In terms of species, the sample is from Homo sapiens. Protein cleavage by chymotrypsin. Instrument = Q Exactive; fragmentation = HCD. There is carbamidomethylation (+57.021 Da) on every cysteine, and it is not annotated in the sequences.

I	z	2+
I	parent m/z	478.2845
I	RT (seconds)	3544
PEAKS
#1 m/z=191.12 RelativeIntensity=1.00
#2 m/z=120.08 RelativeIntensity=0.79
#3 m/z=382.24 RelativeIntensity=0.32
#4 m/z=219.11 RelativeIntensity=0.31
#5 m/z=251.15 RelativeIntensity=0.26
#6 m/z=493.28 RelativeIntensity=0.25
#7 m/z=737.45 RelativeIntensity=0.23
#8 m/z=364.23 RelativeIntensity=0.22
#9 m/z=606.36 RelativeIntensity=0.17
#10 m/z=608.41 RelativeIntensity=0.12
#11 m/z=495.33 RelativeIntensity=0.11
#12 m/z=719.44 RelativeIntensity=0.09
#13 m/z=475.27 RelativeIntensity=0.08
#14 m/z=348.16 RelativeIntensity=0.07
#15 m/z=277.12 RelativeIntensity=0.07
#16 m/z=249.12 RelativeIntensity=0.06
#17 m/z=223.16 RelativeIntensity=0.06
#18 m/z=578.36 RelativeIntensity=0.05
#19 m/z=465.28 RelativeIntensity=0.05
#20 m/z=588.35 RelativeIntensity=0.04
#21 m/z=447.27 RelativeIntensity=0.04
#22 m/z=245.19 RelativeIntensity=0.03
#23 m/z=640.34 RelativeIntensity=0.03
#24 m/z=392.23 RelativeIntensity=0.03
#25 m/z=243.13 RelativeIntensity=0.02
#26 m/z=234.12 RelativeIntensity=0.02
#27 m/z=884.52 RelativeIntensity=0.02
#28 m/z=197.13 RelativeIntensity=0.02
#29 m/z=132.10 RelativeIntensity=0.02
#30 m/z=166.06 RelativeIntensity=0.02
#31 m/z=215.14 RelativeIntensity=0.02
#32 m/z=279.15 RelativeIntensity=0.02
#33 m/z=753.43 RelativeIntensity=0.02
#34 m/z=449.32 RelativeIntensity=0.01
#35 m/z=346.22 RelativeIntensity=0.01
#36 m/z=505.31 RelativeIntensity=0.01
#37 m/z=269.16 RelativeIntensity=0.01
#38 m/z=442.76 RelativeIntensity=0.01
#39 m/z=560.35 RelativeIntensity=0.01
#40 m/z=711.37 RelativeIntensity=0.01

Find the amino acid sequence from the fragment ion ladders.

The precursor ion at m/z 478.2845 carries charge 2+, so its neutral mass is 954.554 Da.

y series from the C-terminal end, starting value H2O + H+ (19.018):
y1 132.10: +113.08 = L/I
y2 245.19: +113.09 = L/I
y3 382.24: +137.05 = H
y4 495.33: +113.09 = L/I
y5 608.41: +113.08 = L/I
y6 737.45: +129.04 = E
y7 884.52: +147.07 = F
How far from the last y ion to MH+? 71.04 = A

Starting from a proton (1.007), the b series reads from the N-terminus:
b2 219.11: +218.10 = tentatively A + F, order unknown
b3 348.16: +129.05 = E
b 711.37: +363.21 = a gap, left open
MH+ - H2O - last b ion: 226.18 = possibly L/I + L/I

The peptide comes out as AFEIIHLL, calculated mass 954.554 Da. The mass differences alone cannot distinguish L from I.

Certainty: 0.99
Identified fragments: 191.12 -> a2, 120.08 -> F immonium, 382.24 -> y3, 219.11 -> b2, 251.15 -> internal IH, 493.28 -> internal EIIH, 737.45 -> y6, 364.23 -> y3-H2O, 608.41 -> y5, 495.33 -> y4, 719.44 -> y6-H2O, 348.16 -> b3, 277.12 -> internal FE, 249.12 -> internal FE-CO, 223.16 -> internal IH-CO, 245.19 -> y2, 243.13 -> internal EI, 884.52 -> y7, 132.10 -> y1, 215.14 -> internal EI-CO, 442.76 -> y7 2+, 711.37 -> b6